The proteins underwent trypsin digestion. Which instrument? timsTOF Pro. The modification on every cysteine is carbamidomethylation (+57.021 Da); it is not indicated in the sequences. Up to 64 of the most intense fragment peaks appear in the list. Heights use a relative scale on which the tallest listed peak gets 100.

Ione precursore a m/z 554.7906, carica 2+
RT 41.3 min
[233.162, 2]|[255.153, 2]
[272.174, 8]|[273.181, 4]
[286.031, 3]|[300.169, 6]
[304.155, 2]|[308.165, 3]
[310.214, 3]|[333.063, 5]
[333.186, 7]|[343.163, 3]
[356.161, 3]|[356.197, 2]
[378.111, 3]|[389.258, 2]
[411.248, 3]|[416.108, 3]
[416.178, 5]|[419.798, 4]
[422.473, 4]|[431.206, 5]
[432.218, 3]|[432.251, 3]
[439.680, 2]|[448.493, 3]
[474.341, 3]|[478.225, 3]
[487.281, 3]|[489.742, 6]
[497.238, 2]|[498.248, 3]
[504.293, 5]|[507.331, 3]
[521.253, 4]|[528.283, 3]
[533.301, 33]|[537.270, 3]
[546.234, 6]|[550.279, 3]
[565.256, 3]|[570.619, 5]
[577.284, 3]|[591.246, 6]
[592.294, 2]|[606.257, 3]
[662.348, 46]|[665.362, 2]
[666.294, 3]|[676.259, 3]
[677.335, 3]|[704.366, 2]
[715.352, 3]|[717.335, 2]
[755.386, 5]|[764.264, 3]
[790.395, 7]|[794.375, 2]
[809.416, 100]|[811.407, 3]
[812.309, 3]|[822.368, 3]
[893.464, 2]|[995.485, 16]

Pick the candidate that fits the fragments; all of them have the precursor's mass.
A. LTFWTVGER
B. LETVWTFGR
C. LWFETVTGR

Option: C; peptide: LWFETVTGR. Count the b and y ions that match: 3 for A, 2 for B and 9 for C.

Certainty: high
Peak assignments:
809.416,y7
662.348,y6
533.301,y5
995.485,y8
272.174,a2
333.186,y3
300.169,b2
489.742,y8-NH3 2+
432.251,y4
498.248,y8 2+
677.335,b5